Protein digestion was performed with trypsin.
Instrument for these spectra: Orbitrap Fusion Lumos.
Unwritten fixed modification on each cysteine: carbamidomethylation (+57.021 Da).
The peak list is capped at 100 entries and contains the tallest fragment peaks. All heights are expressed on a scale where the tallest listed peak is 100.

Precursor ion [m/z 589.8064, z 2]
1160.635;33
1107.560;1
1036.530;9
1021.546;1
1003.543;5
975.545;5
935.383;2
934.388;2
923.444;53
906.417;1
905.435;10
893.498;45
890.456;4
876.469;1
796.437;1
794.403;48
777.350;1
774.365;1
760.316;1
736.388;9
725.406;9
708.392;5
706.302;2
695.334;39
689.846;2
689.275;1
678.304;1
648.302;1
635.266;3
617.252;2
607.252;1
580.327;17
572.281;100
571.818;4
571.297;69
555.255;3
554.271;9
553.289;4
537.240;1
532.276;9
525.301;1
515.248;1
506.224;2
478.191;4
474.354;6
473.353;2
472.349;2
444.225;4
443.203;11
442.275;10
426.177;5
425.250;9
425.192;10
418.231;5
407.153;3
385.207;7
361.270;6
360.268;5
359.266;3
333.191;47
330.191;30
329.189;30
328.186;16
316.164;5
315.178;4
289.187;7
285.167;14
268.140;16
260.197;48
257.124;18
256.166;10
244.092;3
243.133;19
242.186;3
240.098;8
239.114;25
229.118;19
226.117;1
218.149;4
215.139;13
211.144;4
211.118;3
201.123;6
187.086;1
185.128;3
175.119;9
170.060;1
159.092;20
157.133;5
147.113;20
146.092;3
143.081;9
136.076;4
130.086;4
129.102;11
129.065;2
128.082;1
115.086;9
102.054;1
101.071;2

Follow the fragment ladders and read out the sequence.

Precursor m/z = 589.8064, charge = 2+, neutral mass = 1177.598 Da.

Series: y; read from: C-terminus; start: water plus a proton (19.018):
y1 147.113: +128.095 = K
y2 218.149: +71.036 = A
y3 289.187: +71.038 = A
y4 418.231: +129.044 = E
y5 532.276: +114.045 = N
y6 695.334: +163.058 = Y
y7 794.403: +99.069 = V
y8 923.444: +129.041 = E
y9 1036.530: +113.086 = L/I
y10 1107.560: +71.030 = A
Step from the final y ion to the whole peptide (MH+): 71.05 = A

b ions in order from the N-terminus, measured from a proton (1.007):
b2 143.081: +142.074 = tentatively A + A
b3 256.166: +113.085 = L/I
b4 385.207: +129.041 = E

With a calculated mass of 1177.598 Da, AAIEVYNEAAK is the matched peptide. Note that the steps do not separate L from I.

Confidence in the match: very high
Matched peaks: 102.054 (imm E) | 115.086 (a_2) | 129.102 (y_1-H2O) | 130.086 (y_1-NH3) | 136.076 (imm Y) | 143.081 (b_2) | 147.113 (y_1) | 201.123 (y_2-NH3) | 218.149 (y_2) | 256.166 (b_3) | 289.187 (y_3) | 385.207 (b_4) | 407.153 (internal YNE) | 418.231 (y_4) | 478.191 (internal YNEA) | 506.224 (internal EVYN) | 515.248 (y_5-NH3) | 532.276 (y_5) | 678.304 (y_6-NH3) | 695.334 (y_6) | 794.403 (y_7) | 905.435 (y_8-H2O) | 906.417 (y_8-NH3) | 923.444 (y_8) | 1036.530 (y_9) | 1107.560 (y_10)